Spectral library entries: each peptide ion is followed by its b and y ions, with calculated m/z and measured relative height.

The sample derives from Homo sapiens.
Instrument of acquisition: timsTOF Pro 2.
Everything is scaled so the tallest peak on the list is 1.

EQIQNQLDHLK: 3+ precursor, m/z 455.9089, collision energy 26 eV
(258.108; 0.944)[b2+] (260.197; 0.337)[y2+] (371.193; 0.461)[b3+] (397.256; 0.292)[y3+]
(434.238; 0.506)[y7++] (498.267; 0.427)[y8++] (499.251; 0.438)[b4+] (512.283; 1.000)[y4+]
(554.809; 0.843)[y9++] (613.294; 0.461)[b5+] (625.367; 0.573)[y5+] (741.353; 0.348)[b6+]
(753.425; 0.281)[y6+] (867.468; 0.955)[y7+] (995.527; 0.124)[y8+]

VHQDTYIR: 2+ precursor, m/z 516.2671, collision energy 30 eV
(237.135; 0.269)[b2+] (365.193; 0.303)[b3+] (451.266; 0.462)[y3+] (480.220; 0.290)[b4+]
(552.314; 0.572)[y4+] (581.268; 0.152)[b5+] (667.341; 0.517)[y5+] (744.331; 0.290)[b6+]
(795.400; 1.000)[y6+] (932.458; 0.379)[y7+]

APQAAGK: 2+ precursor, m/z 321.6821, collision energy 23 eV
(204.134; 0.659)[y2+] (275.171; 0.494)[y3+] (297.156; 0.956)[b3+] (346.208; 1.000)[y4+]
(368.193; 0.549)[b4+] (439.230; 0.758)[b5+] (474.267; 0.813)[y5+] (571.320; 0.747)[y6+]